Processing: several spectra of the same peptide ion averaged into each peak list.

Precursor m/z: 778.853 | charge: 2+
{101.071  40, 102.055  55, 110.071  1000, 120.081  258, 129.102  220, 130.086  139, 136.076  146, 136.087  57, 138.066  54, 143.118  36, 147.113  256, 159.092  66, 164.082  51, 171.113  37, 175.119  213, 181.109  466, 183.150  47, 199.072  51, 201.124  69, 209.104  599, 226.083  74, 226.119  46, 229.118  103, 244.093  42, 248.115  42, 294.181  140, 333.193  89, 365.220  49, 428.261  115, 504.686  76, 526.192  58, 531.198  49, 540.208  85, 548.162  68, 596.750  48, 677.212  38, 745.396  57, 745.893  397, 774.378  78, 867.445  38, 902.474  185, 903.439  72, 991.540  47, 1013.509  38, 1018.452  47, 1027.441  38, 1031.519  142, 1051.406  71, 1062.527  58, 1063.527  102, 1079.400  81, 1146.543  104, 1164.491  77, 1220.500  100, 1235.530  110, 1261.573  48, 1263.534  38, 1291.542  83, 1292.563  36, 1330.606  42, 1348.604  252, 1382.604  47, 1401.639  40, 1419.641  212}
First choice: HASDDEPFSALAFK, carrying a sodium ion in place of a proton (+21.982 Da) at an undetermined site - 0.99
Protein: Elongation factor G (fusA, P0A6M8) | Residues: 310-323
Ion assignments: 110.071: imm(H) | 209.104: b2+ | 181.109: a2+ | 120.081: imm(F) | 147.113: y1+ | 1348.604: y12+ | 129.102: y1-H2O+ | 1419.641: y13+ | 1031.519: y9+ | 294.181: y2+ | 130.086: y1-NH3+ | 1235.530: a12+ | 1146.543: y10+ | 540.208: b10++ | 1079.400: b10+ | 504.686: b9++ | 1051.406: a10+ | 526.192: b5+ | 365.220: y3+ | 531.198: b10-H2O++ | 596.750: b11++ | 1261.573: y11+ | 1330.606: y12-H2O+ | 1401.639: y13-H2O+ | 1263.534: b12+ | 677.212: b6+ | 1013.509: y9-H2O+

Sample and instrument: Sample source (organism): Escherichia coli. Ions fragmented via HCD.